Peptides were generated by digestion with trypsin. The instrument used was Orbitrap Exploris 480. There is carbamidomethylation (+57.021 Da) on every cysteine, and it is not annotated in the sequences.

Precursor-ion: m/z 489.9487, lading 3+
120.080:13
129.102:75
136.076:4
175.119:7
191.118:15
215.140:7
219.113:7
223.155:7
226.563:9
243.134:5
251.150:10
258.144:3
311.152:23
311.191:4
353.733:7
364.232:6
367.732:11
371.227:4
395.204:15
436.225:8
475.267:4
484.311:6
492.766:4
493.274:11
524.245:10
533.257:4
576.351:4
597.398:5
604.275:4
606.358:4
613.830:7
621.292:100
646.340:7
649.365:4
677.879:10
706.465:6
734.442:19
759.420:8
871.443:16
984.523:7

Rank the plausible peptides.
IKEILHIPEGYR
Confidence in the match: firm
Also possible: none

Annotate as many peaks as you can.
y1 = 175.119 | y3 = 395.204 | y4 = 524.245 | y5 = 621.292 | y5²⁺ = 311.152 | y7 = 871.443 | y7²⁺ = 436.225 | y8 = 984.523 | y8²⁺ = 492.766 | y10²⁺ = 613.830 | y11²⁺ = 677.879 | b3 = 371.227 | b4 = 484.311 | b5 = 597.398 | b6²⁺ = 367.732 | y5-NH3 = 604.275 | internal-EI-CO = 215.140 | internal-LH-CO = 223.155 | internal-EI = 243.134 | internal-LH = 251.150 | internal-KE = 258.144 | internal-ILH = 364.232 | internal-EILH = 493.274 | Y immonium = 136.076

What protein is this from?
Nitroreductase (CBS1_09875, A0ABX5QUY7), residues 129 to 140.

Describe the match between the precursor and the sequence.
The m/z should be 489.9488 in theory, so the error is -0.2 ppm.

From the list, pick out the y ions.
y1, y3, y4, y5, y7, y8, y10 and y11.

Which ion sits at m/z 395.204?
m/z 395.204, ion y3, the last 3 residues (GYR), charge 1+.